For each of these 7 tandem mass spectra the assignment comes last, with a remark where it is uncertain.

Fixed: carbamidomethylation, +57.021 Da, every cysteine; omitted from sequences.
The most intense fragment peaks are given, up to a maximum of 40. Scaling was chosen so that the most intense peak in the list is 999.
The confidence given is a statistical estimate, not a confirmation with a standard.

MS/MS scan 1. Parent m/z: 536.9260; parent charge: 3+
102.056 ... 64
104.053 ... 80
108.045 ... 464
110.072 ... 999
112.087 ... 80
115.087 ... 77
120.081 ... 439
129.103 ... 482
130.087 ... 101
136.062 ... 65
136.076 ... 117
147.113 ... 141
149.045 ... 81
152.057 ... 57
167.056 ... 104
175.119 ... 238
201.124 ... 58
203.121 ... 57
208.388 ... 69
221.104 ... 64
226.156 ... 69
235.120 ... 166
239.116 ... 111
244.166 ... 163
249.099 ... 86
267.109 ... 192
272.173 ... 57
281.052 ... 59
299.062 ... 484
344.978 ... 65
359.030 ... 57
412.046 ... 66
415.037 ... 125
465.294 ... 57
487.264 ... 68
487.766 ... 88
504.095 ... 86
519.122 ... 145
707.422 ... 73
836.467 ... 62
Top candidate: [Gln->pyro-Glu]-QFLPHMSAGFEHPK - tentative, 60%
Fragment annotation:
110.072 → imm(H)
129.103 → y1-18
120.081 → imm(F)
244.166 → y2
147.113 → y1
130.087 → y1-17
104.053 → imm(M)
226.156 → y2-18
102.056 → imm(E)

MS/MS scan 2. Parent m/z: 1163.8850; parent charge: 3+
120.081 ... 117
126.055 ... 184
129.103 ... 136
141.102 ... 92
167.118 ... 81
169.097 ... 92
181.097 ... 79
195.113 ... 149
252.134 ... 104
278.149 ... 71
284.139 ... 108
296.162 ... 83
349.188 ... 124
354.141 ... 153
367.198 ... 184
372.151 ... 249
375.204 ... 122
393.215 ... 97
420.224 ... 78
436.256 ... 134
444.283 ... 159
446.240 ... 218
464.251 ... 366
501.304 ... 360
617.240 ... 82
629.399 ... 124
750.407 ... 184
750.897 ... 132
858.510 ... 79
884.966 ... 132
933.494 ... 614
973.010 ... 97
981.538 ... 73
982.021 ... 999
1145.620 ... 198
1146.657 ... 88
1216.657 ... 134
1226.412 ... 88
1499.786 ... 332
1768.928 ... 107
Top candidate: SGSGT[Phospho]PDTTSDASVLAPPPTAPWAGTETQKGPSLK - tentative, 45% or S[Phospho]GSGTPDTTSDASVLAPPPTAPWAGTETQKGPSLK - speculative, 10% or SGS[Phospho]GTPDTTSDASVLAPPPTAPWAGTETQKGPSLK - speculative, 10% or SGSGTPDTTS[Phospho]DASVLAPPPTAPWAGTETQKGPSLK - speculative, 5%
Fragment annotation (top candidate):
982.021 → y19(2+)
933.494 → y18(2+)
464.251 → int. PPPTA
501.304 → y5
1499.786 → y14
372.151 → b5-98
1145.620 → y11
367.198 → int. PPTA
444.283 → y4
195.113 → int. PP
129.103 → y1-18
1216.657 → y12
884.966 → y17(2+)
629.399 → y6
284.139 → int. PW
1768.928 → y17
973.010 → y19-18(2+)
393.215 → int. PPPT
141.102 → int. AP-28
169.097 → int. AP
296.162 → int. PPT
617.240 → int. PDTTSD
167.118 → int. PP-28
858.510 → y8
278.149 → int. PPT-18

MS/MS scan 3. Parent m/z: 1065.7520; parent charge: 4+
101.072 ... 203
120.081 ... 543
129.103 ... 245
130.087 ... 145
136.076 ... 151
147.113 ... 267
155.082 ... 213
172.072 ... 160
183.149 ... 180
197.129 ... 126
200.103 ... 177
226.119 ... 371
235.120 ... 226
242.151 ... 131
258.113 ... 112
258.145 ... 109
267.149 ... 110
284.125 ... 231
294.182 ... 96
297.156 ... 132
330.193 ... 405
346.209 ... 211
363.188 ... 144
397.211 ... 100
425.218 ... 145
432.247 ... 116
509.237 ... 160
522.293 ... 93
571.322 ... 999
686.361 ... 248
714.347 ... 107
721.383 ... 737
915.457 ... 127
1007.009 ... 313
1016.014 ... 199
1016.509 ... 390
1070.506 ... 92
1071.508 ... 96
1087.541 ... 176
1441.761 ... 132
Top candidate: DVQESTSMVPNSPAIPSHIQTENY[Phospho]IPPVLDASSQAITDK - speculative, 35% or DVQESTSMVPNS[Phospho]PAIPSHIQTENYIPPVLDASSQAITDK - speculative, 5%
Fragment annotation (top candidate):
721.383 → y14(2+)
147.113 → y1
129.103 → y1-18
101.072 → imm(Q)
136.076 → imm(Y)
425.218 → y8(2+)
130.087 → y1-17
363.188 → y3
1441.761 → y14
1071.508 → y19(2+)
294.182 → int. PPV
522.293 → int. PPVLD

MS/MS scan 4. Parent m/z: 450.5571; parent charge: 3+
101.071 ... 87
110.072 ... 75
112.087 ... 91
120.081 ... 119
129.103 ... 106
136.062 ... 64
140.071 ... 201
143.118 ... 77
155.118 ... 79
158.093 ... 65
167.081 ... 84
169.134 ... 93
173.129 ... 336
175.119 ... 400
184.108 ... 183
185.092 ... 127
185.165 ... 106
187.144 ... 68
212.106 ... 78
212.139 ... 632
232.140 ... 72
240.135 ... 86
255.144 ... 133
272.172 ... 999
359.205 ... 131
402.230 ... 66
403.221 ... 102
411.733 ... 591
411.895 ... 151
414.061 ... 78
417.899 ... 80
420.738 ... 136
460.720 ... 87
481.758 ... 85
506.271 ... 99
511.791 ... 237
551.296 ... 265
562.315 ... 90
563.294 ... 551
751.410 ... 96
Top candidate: QTSLPVRES[Phospho]PR - firm, 98%
PTMs: phosphorylation on S9
From protein: JmjC domain-containing protein (dmm-1, Q1K4Y2)
Location: 1225-1235
Protein's organism: Neurospora crassa
Stretches of unproven order: Q1-L4, P5-S9
Fragment annotation:
272.172 → y2
411.733 → y7-98(2+)
175.119 → y1
511.791 → y9-98(2+)
255.144 → y2-17
112.087 → imm(R-17)
562.315 → y10-98(2+)
460.720 → y7(2+)
101.071 → a1
417.899 → p-98(3+)
212.106 → b2-18
158.093 → y1-17

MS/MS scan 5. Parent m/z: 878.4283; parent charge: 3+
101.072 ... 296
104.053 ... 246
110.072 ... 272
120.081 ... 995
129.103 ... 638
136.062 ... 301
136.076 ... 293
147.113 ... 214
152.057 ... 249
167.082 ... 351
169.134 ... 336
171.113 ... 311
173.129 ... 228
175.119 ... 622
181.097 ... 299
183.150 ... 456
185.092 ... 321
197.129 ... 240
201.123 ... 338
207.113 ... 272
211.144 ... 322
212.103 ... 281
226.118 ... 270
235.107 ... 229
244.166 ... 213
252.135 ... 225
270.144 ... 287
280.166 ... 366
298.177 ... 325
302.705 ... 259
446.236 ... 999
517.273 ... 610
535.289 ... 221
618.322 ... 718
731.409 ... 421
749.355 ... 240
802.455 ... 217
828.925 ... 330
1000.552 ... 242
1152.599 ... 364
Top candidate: FSIDTSVSAVTSAVTS[Phospho]PTALTAPSSR - fair, 70% or FSIDTSVSAVTSAVT[Phospho]SPTALTAPSSR - speculative, 10%
Fragment annotation (top candidate):
446.236 → y4
120.081 → imm(F)
618.322 → y6
175.119 → y1
517.273 → y5
731.409 → y7
270.144 → int. PTA
207.113 → a2
1000.552 → y10
235.107 → b2
252.135 → int. PTA-18
535.289 → y11-98(2+)
802.455 → y8

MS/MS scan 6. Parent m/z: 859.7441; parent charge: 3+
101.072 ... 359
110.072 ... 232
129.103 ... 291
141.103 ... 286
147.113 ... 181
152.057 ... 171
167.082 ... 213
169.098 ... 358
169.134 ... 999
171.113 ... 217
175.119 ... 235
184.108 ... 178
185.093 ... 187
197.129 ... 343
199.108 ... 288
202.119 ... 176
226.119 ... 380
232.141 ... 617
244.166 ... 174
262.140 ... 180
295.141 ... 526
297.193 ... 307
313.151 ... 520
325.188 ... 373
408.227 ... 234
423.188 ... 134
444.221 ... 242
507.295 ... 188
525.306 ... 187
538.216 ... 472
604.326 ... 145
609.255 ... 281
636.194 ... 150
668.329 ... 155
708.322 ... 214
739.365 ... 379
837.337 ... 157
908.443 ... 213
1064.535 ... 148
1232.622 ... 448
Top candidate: QIS[Phospho]EDIAPSQPVPAGVTVVTMDDK - good, 90%
PTMs: phosphorylation on S3
From protein: Chromo domain-containing protein (NCU08362, V5IQU3)
Location: 30-53
Protein's organism: Neurospora crassa
Stretches of unproven order: Q1-A7, P8-V12, P13-A14, G15-V16, T17-V18, T20-D22
Fragment annotation:
295.141 → int. PSQ-18
313.151 → int. PSQ
1232.622 → y12
226.119 → int. PAG
739.365 → b7-98
325.188 → int. QPV
101.072 → a1
129.103 → y1-18
609.255 → y5
708.322 → y6
908.443 → y8
525.306 → int. PAGVTV
147.113 → y1
262.140 → y2
837.337 → b7
668.329 → b6-98
636.194 → b5-17
1064.535 → y10

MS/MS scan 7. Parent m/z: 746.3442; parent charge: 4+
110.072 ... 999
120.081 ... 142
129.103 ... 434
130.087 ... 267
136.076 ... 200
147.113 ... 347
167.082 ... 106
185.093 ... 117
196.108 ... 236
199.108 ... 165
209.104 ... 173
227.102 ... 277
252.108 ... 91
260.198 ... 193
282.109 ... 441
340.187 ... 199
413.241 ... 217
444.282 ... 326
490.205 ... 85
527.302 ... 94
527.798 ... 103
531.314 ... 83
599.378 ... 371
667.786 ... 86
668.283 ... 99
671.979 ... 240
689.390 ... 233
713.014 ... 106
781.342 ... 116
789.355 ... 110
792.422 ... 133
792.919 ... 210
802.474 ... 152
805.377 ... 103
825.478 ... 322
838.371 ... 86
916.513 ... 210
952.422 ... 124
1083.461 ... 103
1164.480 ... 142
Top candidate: SFREEGVEDDGPKDVTGTS[Phospho]APEPEILK - tentative, 40% or SFREEGVEDDGPKDVT[Phospho]GTSAPEPEILK - speculative, 25% or SFREEGVEDDGPKDVTGT[Phospho]SAPEPEILK - speculative, 25%
From protein: Kinase (NCU03546, Q1K5C9)
Location: 1020-1046
Protein's organism: Neurospora crassa
Fragment annotation (top candidate):
129.103 → y1-18
599.378 → y5
147.113 → y1
825.478 → y7
130.087 → y1-17
196.108 → b3(2+)
413.241 → y7(2+)
340.187 → int. PEI
260.198 → y2
1164.480 → b10
120.081 → imm(F)
781.342 → b14(2+)
805.377 → b7

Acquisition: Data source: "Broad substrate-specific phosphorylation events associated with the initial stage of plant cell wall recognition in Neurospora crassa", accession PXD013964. Material from Neurospora crassa was analysed. Protease for the digest: trypsin. Measured on Q Exactive.